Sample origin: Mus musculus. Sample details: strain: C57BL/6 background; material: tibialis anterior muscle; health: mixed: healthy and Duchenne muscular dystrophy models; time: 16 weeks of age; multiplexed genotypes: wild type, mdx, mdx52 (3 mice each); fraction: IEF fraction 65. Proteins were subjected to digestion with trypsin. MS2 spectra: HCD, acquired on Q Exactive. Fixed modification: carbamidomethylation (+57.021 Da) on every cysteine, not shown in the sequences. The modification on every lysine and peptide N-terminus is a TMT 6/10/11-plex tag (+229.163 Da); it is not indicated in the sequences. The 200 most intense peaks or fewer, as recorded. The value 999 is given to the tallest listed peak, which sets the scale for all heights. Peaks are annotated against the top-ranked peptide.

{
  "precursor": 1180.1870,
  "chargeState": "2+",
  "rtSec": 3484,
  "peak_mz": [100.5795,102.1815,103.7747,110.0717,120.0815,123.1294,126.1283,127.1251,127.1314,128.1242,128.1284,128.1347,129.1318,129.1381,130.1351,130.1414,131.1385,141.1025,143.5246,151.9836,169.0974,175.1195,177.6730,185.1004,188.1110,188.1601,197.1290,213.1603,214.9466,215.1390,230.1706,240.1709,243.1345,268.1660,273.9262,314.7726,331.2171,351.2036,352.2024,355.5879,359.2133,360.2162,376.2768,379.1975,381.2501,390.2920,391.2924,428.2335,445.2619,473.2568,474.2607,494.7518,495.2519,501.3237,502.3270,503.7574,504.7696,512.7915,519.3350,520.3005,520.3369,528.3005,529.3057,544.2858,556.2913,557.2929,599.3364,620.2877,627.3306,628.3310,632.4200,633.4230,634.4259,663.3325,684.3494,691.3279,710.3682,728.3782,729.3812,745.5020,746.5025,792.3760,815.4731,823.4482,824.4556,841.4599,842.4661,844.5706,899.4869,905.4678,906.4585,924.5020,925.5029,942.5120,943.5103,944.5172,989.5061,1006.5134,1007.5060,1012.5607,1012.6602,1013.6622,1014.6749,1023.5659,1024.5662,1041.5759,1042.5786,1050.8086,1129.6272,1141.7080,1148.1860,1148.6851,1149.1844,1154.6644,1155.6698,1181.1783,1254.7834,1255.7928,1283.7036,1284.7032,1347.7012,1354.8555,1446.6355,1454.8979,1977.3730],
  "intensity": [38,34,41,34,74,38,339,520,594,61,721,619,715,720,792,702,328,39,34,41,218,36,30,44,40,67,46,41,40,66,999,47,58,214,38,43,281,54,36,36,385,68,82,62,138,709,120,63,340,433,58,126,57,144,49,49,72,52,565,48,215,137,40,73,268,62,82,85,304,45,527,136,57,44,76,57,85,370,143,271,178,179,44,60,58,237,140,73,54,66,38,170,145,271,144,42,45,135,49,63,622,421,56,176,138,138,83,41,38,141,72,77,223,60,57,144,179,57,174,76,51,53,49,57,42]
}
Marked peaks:
ion	m/z
y1	376.2768
y2	519.3350
y3	632.4200
y4	745.5020
y5	844.5706
y7	1012.6602
y8	1141.7080
y9	1254.7834
y11	1454.8979
b1	359.2133
b2	473.2568
b3	620.2877
b4	691.3279
b5	792.3760
b6	905.4678
b7	1006.5134
b10	1347.7012
y2-H2O	501.3237
b3-CH4SO	556.2913
b4-CH4SO	627.3306
b5-CH4SO	728.3782
b6-CH4SO	841.4599
b7-CH4SO	942.5120
b8-CH4SO	1041.5759
b9-CH4SO	1154.6644
b10-CH4SO	1283.7036
a1	331.2171
a2	445.2619
a4	663.3325
parent-CH4SO²⁺	1148.1860
internal PAV	268.1660
internal PAVI	381.2501
intact tag	230.1706
reporter ion	126.1283
reporter ion	127.1251
reporter ion	127.1314
reporter ion	128.1242
reporter ion	128.1284
reporter ion	128.1347
reporter ion	129.1318
reporter ion	129.1381
reporter ion	130.1351
reporter ion	130.1414
reporter ion	131.1385
b1 iso1	360.2162
b2 iso1	474.2607
y2-H2O iso1	502.3270
y2 iso1	520.3369
b3-CH4SO iso1	557.2929
b4-CH4SO iso1	628.3310
y3 iso1	633.4230
y3 iso2	634.4259
b5-CH4SO iso1	729.3812
y4 iso1	746.5025
b6-CH4SO iso1	842.4661
b7-CH4SO iso1	943.5103
b7-CH4SO iso2	944.5172
y7 iso1	1013.6622
b8-CH4SO iso1	1042.5786
parent-CH4SO²⁺ iso1	1148.6851
b9-CH4SO iso1	1155.6698
y9 iso1	1255.7928
b10-CH4SO iso1	1284.7032
Hits:
* ENM(ox)ATLTVLEPAVIIE(me)K [90%]
Modified residues: oxidation on M3 and methylation on E16 | Molecular formula: C100[13C]8H185N21[15N]2O32S | Share of listed intensity explained: 77% | Backbone bonds with an ion: 15 of 16 | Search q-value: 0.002 | Residues the ladder does not order: P11-A12